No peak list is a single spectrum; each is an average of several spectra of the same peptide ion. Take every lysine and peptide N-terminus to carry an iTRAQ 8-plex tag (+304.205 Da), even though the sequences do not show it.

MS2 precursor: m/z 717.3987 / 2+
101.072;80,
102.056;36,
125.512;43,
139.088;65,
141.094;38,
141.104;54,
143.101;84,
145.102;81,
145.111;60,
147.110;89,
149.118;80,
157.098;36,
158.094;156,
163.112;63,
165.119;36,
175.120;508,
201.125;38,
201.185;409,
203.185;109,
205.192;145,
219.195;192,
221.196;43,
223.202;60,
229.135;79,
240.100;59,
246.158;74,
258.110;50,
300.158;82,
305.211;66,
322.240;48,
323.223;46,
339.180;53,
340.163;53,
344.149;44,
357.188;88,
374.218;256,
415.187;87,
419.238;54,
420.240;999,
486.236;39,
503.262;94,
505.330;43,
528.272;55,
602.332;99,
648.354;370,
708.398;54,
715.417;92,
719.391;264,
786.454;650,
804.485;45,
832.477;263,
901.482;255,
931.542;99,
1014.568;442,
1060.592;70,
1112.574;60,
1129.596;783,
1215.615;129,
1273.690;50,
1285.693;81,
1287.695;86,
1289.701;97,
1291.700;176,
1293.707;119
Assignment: DIDALVEQAR (confident)
PTMs: only the fixed ones | Elemental formula: C54[13C]7H104N17[15N]O21 | Monoisotopic mass: 1432.7829 Da | Explained intensity: 58% | Protein's organism: Escherichia coli | Residues whose order the peaks leave open: none
Peak assignments: 420.24: b(1); 786.45: y(7); 175.12: y(1); 1014.57: y(9); 648.35: b(3); 719.39: b(4); 832.48: b(5); 374.22: y(3); 901.48: y(8); 158.09: y(1)-NH3; 931.54: b(6); 602.33: y(5); 503.26: y(4); 715.42: y(6); 357.19: y(3)-NH3; 300.16: int(IDA); 101.07: immonium Q; 246.16: y(2); 1060.59: b(7); 305.21: tag ion; 240.10: int(EQ-H2O); 708.40: parent-H2O^2+; 258.11: int(EQ); 804.49: a(5); 505.33: a(2); 486.24: y(4)-NH3; 102.06: immonium E

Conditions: Sample origin: Escherichia coli. MS/MS fragmentation: HCD.